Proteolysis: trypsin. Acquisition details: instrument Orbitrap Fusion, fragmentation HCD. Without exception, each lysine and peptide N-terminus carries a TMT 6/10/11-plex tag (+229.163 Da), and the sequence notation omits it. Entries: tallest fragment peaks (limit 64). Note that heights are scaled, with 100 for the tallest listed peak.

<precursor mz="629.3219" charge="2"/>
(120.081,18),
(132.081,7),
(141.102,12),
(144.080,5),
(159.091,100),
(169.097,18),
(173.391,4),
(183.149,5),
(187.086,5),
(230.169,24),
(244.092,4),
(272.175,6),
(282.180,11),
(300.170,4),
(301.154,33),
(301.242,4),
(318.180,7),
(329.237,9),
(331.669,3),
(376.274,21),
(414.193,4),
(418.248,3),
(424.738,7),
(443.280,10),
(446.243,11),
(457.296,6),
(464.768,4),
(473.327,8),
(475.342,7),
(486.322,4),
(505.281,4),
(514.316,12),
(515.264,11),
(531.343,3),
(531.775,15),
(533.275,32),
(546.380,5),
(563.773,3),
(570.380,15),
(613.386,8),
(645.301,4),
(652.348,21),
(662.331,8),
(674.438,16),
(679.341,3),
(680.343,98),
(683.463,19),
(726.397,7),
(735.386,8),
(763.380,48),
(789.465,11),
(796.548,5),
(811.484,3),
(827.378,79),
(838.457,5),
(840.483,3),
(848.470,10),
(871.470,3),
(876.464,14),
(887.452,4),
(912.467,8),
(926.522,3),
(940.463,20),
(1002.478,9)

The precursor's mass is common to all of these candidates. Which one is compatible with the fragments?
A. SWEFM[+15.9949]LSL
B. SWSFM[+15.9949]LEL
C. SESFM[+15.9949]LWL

C; SESFM[+15.9949]LWL. The b and y ions that match come to 0 for A, 0 for B and 6 for C.

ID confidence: confident
Peak labels: y2 = 318.180; b2 = 446.243; b3 = 533.275; b4 = 680.343; b5 = 827.378; b6 = 940.463; y2-H2O = 300.170; b3-H2O = 515.264; b4-H2O = 662.331; b5-CH4SO = 763.380; b6-CH4SO = 876.464; a2 = 418.248; a3 = 505.281; a4 = 652.348; a6 = 912.467; imm. F = 120.081; imm. W = 159.091; intact tag = 230.169